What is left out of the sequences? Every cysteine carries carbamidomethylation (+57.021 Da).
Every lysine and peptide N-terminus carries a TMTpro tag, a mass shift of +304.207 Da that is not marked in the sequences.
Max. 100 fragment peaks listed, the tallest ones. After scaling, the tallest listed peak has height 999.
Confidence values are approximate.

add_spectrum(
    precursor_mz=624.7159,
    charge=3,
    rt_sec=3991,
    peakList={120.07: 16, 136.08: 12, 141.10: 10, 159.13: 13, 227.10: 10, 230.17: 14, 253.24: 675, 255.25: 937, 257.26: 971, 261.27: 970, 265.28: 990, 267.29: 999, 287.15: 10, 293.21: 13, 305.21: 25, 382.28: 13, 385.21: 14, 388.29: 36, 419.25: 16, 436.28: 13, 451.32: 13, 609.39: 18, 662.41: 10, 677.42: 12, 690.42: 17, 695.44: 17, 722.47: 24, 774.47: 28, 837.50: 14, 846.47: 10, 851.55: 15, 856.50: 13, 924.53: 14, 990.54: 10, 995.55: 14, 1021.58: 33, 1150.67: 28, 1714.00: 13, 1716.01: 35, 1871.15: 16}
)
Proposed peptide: NKPSDLGTK
Confidence in the match: probable
Modifications: only the fixed ones; Molecular formula: C64[13C]21H145N15[15N]6O24; Matched intensity: 3%; Bonds covered: 7 of 8
Fragment annotation: tag ion at 305.21 | b1 at 419.25 | y1 at 451.32 | y3 at 609.39 | y4 at 722.47 | y5 at 837.50 | b2 at 851.55 | y6 at 924.53 | y7 at 1021.58 | b5 at 1150.67

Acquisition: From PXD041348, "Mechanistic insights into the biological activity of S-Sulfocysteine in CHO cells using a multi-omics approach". The sample under study is from Cricetulus griseus. Protease: trypsin. Spectra from timsTOF Pro.